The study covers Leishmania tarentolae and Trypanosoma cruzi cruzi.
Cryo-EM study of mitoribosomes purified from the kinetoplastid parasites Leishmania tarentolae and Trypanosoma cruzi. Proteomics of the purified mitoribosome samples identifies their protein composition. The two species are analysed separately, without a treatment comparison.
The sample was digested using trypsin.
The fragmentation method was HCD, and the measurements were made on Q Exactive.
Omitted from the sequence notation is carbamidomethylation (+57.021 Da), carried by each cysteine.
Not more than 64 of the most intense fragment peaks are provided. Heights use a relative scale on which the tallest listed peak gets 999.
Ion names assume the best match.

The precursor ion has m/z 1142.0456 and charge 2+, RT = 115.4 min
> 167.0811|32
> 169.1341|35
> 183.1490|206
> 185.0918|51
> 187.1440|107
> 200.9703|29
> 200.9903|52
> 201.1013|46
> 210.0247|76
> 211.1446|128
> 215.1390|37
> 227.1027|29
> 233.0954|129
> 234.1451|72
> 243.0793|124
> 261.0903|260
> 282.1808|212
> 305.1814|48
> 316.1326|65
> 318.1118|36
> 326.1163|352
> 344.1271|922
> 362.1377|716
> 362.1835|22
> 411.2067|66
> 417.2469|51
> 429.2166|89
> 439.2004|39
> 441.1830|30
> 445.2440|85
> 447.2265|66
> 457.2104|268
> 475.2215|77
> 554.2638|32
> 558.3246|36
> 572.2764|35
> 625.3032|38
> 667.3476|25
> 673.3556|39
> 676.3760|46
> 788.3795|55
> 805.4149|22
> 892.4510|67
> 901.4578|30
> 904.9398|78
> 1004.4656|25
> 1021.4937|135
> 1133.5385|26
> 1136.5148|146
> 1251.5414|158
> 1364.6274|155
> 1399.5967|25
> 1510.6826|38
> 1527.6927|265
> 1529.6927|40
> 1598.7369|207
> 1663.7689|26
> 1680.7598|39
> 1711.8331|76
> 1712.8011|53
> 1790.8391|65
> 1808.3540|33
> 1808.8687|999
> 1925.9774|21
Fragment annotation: [(183.1490, "int IP-CO"), (187.1440, "int TI-CO"), (211.1446, "int IP"), (215.1390, "int TI"), (233.0954, "a2"), (234.1451, "y2"), (243.0793, "b2-H2O"), (261.0903, "b2"), (282.1808, "int PIA"), (305.1814, "y3"), (344.1271, "b3-H2O"), (362.1377, "b3"), (445.2440, "int PIAY"), (447.2265, "a4"), (457.2104, "b4-H2O"), (475.2215, "b4"), (554.2638, "b5-H2O"), (572.2764, "b5"), (667.3476, "b6-H2O"), (673.3556, "int PIAYLD"), (676.3760, "y6"), (788.3795, "y7-NH3"), (805.4149, "y7"), (892.4510, "y8"), (901.4578, "b8-H2O"), (904.9398, "y16(2+)"), (1004.4656, "y9-NH3"), (1021.4937, "y9"), (1133.5385, "prec-NH3(2+)"), (1136.5148, "y10"), (1251.5414, "y11"), (1364.6274, "y12"), (1510.6826, "y13-NH3"), (1527.6927, "y13"), (1598.7369, "y14"), (1711.8331, "y15"), (1790.8391, "y16-H2O"), (1808.8687, "y16")]
Sequence: EMTIPIAYLDDESERTNASK
Certainty: firm, 99%
Molecular formula: C96H155N25O37S
Calculated monoisotopic mass: 2282.0736 Da
Matched intensity: 81%
Bond coverage: 15 of 19
Protein: Pentacotripeptide-repeat region of PRORP domain-containing protein (LtaPh_2017200, A0A640KET7)
Location: 170-189
Taxon: Leishmania tarentolae
Precursor neutral mass: 2282.077 Da